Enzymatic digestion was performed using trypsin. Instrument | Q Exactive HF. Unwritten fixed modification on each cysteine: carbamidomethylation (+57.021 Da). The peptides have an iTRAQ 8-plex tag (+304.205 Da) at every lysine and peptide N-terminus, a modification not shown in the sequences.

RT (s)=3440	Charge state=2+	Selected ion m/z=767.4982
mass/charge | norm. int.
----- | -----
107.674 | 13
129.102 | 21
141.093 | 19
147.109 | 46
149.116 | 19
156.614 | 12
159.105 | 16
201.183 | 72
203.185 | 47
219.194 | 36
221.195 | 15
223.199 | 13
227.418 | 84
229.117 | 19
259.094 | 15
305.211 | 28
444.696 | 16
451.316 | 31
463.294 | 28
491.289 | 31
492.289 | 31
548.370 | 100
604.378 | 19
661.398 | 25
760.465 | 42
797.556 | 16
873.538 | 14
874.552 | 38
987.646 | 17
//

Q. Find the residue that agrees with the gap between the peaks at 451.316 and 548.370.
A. The step is 97.054; proline (P) has residue mass 97.053 and matches it.

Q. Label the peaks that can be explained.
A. y1 = 451.316, y2 = 548.370, b1 = 491.289, b2 = 604.378, b3 = 661.398, b4 = 760.465, b5 = 873.538, a1 = 463.294, whole tag = 305.211

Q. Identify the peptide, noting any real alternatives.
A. WLGVLLPK
How sure: 99%

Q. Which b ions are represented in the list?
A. b1, b2, b3, b4 and b5.

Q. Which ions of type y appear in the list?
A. y1 and y2.

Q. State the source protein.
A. Beta-galactosidase (GLB1, A0A452EK88), residues 160 to 167.

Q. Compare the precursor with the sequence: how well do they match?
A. Expected m/z 767.5025; deviation -5.6 ppm.